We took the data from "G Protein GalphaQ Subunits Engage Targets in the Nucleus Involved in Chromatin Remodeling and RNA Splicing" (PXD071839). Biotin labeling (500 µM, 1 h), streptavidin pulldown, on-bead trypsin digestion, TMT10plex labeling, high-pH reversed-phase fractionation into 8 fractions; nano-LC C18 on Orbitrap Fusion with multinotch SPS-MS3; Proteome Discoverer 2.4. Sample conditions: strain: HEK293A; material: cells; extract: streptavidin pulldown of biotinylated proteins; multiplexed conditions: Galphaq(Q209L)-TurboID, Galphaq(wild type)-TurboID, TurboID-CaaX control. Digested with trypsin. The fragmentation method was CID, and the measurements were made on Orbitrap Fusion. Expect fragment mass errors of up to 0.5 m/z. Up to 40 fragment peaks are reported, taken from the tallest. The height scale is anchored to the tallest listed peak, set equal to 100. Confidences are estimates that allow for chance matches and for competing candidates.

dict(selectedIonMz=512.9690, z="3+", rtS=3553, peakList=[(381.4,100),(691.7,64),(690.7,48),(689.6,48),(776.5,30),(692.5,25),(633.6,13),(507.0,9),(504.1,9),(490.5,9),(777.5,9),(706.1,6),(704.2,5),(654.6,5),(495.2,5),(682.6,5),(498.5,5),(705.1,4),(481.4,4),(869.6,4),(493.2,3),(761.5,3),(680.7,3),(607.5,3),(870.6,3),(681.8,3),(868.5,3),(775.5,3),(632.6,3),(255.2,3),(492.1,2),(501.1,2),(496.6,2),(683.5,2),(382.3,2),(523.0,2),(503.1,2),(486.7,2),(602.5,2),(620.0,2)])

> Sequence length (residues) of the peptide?
9 amino acid residues.

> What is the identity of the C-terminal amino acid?
That is arginine (R).

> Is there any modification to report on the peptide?
Yes, it has a TMTpro tag on the N-terminus and a TMTpro tag on K7.

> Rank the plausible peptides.
[+304.2071]-TSPADGK[+304.2071]PR - 90%

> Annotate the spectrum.
y2-NH3+ (255.2), y4++ (381.4), b2+ (493.2), parent-H2O+++ (507.0), y7++ (523.0), b7++ (633.6), y4+ (761.5), b5+ (776.5), b5+ M+1 (777.5)